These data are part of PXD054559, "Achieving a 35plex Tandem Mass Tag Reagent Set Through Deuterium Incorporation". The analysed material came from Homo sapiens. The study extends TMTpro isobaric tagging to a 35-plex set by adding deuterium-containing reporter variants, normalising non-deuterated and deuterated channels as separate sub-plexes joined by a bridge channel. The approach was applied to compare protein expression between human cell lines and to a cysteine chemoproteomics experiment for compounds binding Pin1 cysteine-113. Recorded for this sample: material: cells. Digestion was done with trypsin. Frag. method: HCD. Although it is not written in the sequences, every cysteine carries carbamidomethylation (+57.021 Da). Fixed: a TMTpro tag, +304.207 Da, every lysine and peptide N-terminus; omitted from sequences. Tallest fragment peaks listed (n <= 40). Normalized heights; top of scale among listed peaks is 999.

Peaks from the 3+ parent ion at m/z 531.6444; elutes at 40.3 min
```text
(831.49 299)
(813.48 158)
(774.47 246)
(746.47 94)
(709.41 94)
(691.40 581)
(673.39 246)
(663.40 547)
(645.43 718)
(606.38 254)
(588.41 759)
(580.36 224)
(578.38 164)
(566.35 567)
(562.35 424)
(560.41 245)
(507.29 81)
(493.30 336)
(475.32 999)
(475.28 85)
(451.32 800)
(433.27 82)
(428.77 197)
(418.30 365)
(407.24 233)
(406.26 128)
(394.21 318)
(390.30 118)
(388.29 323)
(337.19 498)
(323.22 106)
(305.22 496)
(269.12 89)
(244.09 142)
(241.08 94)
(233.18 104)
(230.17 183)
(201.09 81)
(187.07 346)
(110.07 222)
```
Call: LGLGEGAE[Dehydrated]EK (0.75) / LGLGEGAEE[Dehydrated]K (0.10)
These differ only in where the modification sits.
Taxon: Homo sapiens
Peaks accounted for for the leading candidate: 187.07 int GE, 241.08 int E[Dehydrated]E, 244.09 int GEG, 305.22 cleaved tag, 390.30 a1, 418.30 b1, 451.32 y1, 475.32 b2, 560.41 a3, 562.35 y2-H2O, 580.36 y2, 588.41 b3, 645.43 b4, 673.39 y3-H2O, 691.40 y3, 746.47 a5, 774.47 b5, 813.48 b6-H2O, 831.49 b6